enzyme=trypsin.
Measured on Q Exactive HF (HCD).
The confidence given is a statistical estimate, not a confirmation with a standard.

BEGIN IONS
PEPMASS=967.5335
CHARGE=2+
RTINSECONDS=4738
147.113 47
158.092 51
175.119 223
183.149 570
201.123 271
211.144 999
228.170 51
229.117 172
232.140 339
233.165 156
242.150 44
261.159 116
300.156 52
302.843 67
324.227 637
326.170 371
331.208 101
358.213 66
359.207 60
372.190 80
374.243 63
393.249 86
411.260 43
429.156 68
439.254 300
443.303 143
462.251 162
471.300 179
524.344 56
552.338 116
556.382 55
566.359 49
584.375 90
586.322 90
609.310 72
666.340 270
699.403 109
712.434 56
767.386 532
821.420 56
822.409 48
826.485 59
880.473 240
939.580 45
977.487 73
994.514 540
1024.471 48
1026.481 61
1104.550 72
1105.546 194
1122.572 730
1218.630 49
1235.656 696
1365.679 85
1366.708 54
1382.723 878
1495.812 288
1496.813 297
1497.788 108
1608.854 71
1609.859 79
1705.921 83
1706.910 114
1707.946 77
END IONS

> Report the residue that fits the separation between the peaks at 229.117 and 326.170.
gap=97.053; residue=proline (P); residue mass=97.053

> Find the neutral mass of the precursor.
By the relation M = (m/z − 1.00728) × 2, M is 1933.052 Da.

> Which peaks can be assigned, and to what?
175.119: y1+ +R; 232.140: y2+ +G; 331.208: y3+ +V; 462.251: y4+ +M; 609.310: y5+ +F; 666.340: y6+ +G; 767.386: y7+ +T; 880.473: y8+ +I; 994.514: y9+ +N; 1122.572: y10+ +Q; 1235.656: y11+ +L; 1382.723: y12+ +F; 1495.812: y13+ +L; 229.117: b2+ +N(+0.98)I; 326.170: b3+ +P; 439.254: b4+ +L; 552.338: b5+ +L; 699.403: b6+ +F; 158.092: y1-NH3+; 977.487: y9-NH3+; 1104.550: y10-H2O+; 1105.546: y10-NH3+; 1218.630: y11-NH3+; 201.123: a2+; 411.260: a4+; 524.344: a5+; 183.149: int. IP-CO; 211.144: int. IP; 233.165: int. LF-CO; 242.150: int. LQ; 261.159: int. LF; 324.227: int. IPL; 374.243: int. LLF; 584.375: int. PLLFL; 712.434: int. PLLFLQ; 1496.813: y13+ iso1

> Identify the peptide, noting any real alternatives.
N(+0.98)IPLLFLQNITGFMVGR (98%)

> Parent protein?
Methylcrotonoyl-CoA carboxylase beta chain, mitochondrial (MCCC2, Q9HCC0), residues 395 to 411.

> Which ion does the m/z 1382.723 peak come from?
Peak at m/z 1382.723, assigned y12+: the last 12 residues (FLQNITGFMVGR), charge 1+.

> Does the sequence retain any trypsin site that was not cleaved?
No.

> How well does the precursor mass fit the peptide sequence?
The m/z should be 967.5320 in theory, so the error is +1.5 ppm.